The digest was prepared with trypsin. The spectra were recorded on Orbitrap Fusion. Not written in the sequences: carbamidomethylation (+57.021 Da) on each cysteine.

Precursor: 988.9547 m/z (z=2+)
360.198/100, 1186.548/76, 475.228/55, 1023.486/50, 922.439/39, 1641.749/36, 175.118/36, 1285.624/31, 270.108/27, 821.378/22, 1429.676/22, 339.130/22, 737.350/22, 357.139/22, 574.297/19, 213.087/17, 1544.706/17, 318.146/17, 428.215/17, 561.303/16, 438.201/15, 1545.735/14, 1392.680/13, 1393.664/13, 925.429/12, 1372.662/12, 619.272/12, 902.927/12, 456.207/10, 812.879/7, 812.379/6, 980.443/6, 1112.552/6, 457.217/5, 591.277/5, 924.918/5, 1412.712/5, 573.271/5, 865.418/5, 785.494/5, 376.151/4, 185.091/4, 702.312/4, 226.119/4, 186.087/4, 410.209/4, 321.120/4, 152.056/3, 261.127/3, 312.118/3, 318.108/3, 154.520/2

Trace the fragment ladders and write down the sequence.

With a charge of 2+, the precursor at m/z 988.9547 amounts to 1975.895 Da as a neutral molecule.

Series: y; read from: C-terminus; start: water plus a proton (19.018):
y1 175.118: +156.100 = R
y3 360.198: +185.080 = a gap, perhaps A + N, or G + Q
y4 475.228: +115.030 = perhaps D
y5 574.297: +99.069 = V
y6 737.350: +163.053 = Y
y7 865.418: +128.068 = Q
y8 922.439: +57.021 = G
y9 1023.486: +101.047 = T
y10 1186.548: +163.062 = Y
y11 1285.624: +99.076 = V
y12 1372.662: +87.038 = S
y13 1429.676: +57.014 = G
y14 1544.706: +115.030 = D
y15 1641.749: +97.043 = P
Remaining mass between the last y ion and MH+: 335.15 = residues left unassigned

Combined: (335.15 Da)PDGSVYTGQYV(115.030 Da)(185.080 Da)R. These steps give only the mass of each gap.

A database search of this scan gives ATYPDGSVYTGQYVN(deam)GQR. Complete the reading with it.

The gap of 335.15 is ATY, calculated 335.148.
The gap of 115.030 is N(deam), calculated 115.027.
The gap of 185.080 is GQ, calculated 185.080.
The whole peptide comes to 1975.891 Da, against 1975.895 measured.

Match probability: 99%
Labelled peaks:
- 175.118: y1
- 360.198: y3
- 475.228: y4
- 574.297: y5
- 737.350: y6
- 865.418: y7
- 922.439: y8
- 1023.486: y9
- 1186.548: y10
- 1285.624: y11
- 1372.662: y12
- 1429.676: y13
- 1544.706: y14
- 1641.749: y15
- 821.378: y15^2
- 902.927: y16^2
- 457.217: y4-18
- 812.379: y15-18^2
- 812.879: y15-17^2
- 318.146: b3-18
- 980.443: p-17^2
- 185.091: int(PD-28)
- 186.087: int(GQ)
- 213.087: int(PD)
- 270.108: int(PDG)
- 357.139: int(PDGS)
- 376.151: int(YPD)
- 456.207: int(PDGSV)
- 619.272: int(PDGSVY)